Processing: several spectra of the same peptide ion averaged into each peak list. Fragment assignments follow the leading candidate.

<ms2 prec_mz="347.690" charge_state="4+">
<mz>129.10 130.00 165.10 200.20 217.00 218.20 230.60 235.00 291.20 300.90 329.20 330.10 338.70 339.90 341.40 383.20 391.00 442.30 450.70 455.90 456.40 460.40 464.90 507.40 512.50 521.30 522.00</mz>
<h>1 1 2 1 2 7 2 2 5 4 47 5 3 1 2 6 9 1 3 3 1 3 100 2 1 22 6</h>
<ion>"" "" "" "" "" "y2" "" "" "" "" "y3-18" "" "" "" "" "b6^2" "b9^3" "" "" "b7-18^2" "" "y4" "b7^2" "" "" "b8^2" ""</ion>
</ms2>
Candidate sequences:
- HLYHTLYLEAK [90%]
Theoretical neutral mass: 1386.7296 Da; Backbone bonds with an ion: 4 of 10; Stretches of unproven order: H1-L6, A10-K11

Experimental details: Sample from Schizosaccharomyces pombe. Fragmented using CID. Fragment m/z values are accurate only to about 0.5.